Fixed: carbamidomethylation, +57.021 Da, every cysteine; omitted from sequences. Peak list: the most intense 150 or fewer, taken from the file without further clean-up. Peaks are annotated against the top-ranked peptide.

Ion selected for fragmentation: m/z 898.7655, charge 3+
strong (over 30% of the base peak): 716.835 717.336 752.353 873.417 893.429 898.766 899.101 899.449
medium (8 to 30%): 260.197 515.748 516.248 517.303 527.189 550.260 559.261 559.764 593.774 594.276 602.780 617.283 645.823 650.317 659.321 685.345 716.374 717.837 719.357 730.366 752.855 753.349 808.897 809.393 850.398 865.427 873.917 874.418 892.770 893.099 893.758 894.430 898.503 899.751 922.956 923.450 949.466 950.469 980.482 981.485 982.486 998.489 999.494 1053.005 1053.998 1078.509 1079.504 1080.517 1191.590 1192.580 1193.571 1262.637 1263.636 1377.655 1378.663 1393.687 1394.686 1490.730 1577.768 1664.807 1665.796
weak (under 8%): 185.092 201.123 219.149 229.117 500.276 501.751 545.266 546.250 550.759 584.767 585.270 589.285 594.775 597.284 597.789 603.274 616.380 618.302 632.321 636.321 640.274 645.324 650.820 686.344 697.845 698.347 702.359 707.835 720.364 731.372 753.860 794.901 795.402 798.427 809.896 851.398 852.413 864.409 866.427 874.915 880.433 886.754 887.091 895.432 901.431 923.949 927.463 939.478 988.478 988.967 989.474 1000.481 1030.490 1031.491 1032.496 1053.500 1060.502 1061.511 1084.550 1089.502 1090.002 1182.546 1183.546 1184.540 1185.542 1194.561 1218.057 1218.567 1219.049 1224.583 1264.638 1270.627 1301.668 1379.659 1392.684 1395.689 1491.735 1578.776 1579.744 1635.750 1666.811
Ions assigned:
  260.20 y2 +LK
  517.30 y4 +QE
  632.32 y5 +D
  719.36 y6 +S
  850.40 y7 +M
  949.47 y8 +V
  1078.51 y9 +E
  1191.59 y10 +L
  1262.64 y11 +A
  1377.66 y12 +D
  1490.73 y13 +I
  1577.77 y14 +S
  1664.81 y15 +S
  901.43 y16(2+) +H
  546.25 b4
  617.28 b5 +A
  730.37 b6 +L
  893.43 b7 +Y
  1030.49 b8 +H
  515.75 b8(2+)
  559.26 b9(2+) +S
  602.78 b10(2+) +S
  659.32 b11(2+) +I
  716.84 b12(2+) +D
  752.35 b13(2+) +A
  808.90 b14(2+) +L
  873.42 b15(2+) +E
  922.96 b16(2+) +V
  988.48 b17(2+) +M
  1089.50 b19(2+) +SD
  1218.06 b21(2+) +QE
  500.28 y4-NH3
  1060.50 y9-H2O
  550.26 b9-H2O(2+)
  593.77 b10-H2O(2+)
  650.32 b11-H2O(2+)
  707.84 b12-H2O(2+)
  864.41 b15-H2O(2+)
  589.29 a5
  892.77 precursor-H2O(3+)
  898.77 precursor(3+)
  201.12 int SI
  229.12 int ID
  516.25 b8(2+)+i
  550.76 b9-H2O(2+)+i
  559.76 b9(2+)+i
  594.28 b10-H2O(2+)+i
  594.78 b10-H2O(2+)+2i
  650.82 b11-H2O(2+)+i
  717.34 b12(2+)+i
  717.84 b12(2+)+2i
  720.36 y6+i
  731.37 b6+i
  752.86 b13(2+)+i
  809.39 b14(2+)+i
  809.90 b14(2+)+2i
  851.40 y7+i
  873.92 b15(2+)+i
  874.42 b15(2+)+2i
  874.92 b15(2+)+3i
  893.10 precursor-H2O(3+)+i
  894.43 b7+i
  895.43 b7+2i
  899.10 precursor(3+)+i
  923.45 b16(2+)+i
  923.95 b16(2+)+2i
  950.47 y8+i
  1031.49 b8+i
  1032.50 b8+2i
  1061.51 y9-H2O+i
  1079.50 y9+i
  1090.00 b19(2+)+i
  1218.57 b21(2+)+i
  1263.64 y11+i
  1264.64 y11+2i
  1378.66 y12+i
  1379.66 y12+2i
  1491.74 y13+i
  1578.78 y14+i
  1665.80 y15+i
  1666.81 y15+2i
Hits: {"RCTQALYHSSIDALEVMSDQELK": 0.99}
Modifications: only the fixed ones
Share of listed intensity explained: 66%
Protein: Tyrosine--tRNA ligase, mitochondrial (YARS2, Q9Y2Z4)
Order taken from the database: R1-Q4, Q20-E21, L22-K23

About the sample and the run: The sample was obtained from Homo sapiens. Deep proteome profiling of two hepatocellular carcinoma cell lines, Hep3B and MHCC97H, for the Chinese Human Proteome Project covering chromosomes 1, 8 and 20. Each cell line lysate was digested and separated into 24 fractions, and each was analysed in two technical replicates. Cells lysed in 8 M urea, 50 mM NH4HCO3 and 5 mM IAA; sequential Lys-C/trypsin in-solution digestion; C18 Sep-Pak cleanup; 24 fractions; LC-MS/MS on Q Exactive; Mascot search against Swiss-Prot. Sample details: run type: fraction series; strain: Hep3B; material: cells; health: hepatocellular carcinoma; method: Q Exactive, data-dependent LC-MS/MS; fraction: fraction 5. The data were collected using HCD fragmentation.